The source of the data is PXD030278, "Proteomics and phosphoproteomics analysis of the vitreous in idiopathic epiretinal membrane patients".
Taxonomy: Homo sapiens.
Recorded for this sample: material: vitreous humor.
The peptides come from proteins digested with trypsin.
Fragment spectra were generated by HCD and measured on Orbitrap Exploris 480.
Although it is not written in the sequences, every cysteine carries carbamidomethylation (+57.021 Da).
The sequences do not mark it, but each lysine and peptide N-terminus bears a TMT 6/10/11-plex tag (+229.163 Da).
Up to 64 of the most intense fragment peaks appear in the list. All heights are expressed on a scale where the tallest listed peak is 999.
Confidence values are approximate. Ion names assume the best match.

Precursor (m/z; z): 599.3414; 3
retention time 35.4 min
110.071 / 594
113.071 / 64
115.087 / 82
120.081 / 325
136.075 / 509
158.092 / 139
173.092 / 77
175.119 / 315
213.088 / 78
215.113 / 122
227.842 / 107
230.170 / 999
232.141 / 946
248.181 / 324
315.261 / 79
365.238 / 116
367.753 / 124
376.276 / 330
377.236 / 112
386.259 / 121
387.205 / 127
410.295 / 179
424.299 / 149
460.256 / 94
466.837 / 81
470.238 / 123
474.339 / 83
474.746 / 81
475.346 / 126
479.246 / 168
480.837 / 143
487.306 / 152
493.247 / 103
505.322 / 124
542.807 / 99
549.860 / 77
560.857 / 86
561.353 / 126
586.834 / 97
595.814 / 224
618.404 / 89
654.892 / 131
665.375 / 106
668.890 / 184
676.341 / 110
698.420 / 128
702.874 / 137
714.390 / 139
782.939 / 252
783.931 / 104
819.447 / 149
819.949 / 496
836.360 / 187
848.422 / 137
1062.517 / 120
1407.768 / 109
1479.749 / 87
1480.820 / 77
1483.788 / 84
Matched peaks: y1+ = 175.119 | y2+ = 232.141 | y4+ = 460.256 | y7+ = 836.360 | y9+ = 1062.517 | b1+ = 377.236 | b2++ = 367.753 | b3++ = 424.299 | b4++ = 480.837 | b5++ = 560.857 | b7++ = 668.890 | b9++ = 782.939 | y1-NH3+ = 158.092 | y2-NH3+ = 215.113 | int LIC = 387.205 | imm(F) = 120.081 | whole tag = 230.170
ID: FKLICSELN[Deamidated]GR, firm, 99%
Modified residues: deamidation on N9; Monoisotopic mass: 1795.0068 Da; Matched intensity: 41%; Backbone bonds with an ion: 8 of 10; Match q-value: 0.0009; From protein: Calsyntenin-1 (CLSTN1, O94985); Residues the ladder does not order: S6-E7, L8-N9